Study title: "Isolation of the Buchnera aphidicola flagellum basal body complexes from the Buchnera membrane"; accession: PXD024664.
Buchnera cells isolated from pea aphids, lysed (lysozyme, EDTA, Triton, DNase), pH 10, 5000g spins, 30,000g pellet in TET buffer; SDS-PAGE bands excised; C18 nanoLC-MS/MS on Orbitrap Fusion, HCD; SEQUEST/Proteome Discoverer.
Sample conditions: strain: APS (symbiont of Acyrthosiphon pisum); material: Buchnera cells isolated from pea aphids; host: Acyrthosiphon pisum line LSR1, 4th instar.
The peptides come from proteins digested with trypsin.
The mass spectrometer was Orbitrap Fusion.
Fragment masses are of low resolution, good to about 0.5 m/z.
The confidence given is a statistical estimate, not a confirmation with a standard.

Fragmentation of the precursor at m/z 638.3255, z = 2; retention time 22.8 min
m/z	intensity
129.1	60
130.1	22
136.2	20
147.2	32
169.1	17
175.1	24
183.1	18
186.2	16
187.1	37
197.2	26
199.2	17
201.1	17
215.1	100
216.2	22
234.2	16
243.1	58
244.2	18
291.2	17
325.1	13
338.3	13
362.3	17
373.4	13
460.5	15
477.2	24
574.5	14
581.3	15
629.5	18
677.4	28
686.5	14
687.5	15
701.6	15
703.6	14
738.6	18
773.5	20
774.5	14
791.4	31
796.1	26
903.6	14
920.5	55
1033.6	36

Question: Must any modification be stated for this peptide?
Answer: Modifications to report: none.

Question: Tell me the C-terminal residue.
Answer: Lysine, written K.

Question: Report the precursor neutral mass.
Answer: Neutral mass = 2 × (m/z − 1.00728) = 1274.636 Da.

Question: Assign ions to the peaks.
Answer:
215.1	a(2)
129.1	y(1)-H2O
243.1	b(2)
920.5	y(9)
1033.6	y(10)
147.2	y(1)
791.4	y(8)
677.4	y(7)
477.2	y(5)
629.5	p-H2O++
291.2	y(3)
362.3	y(4)
234.2	y(2)
581.3	b(5)-H2O
686.5	b(6)
338.3	b(3)-H2O

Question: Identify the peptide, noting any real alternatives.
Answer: {"EIIENSIDAGSK": 0.99}

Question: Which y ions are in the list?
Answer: y1, y2, y3, y4, y5, y7, y8, y9 and y10.

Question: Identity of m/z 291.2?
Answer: That peak, m/z 291.2, is y(3): the last 3 residues (GSK), charge 1+.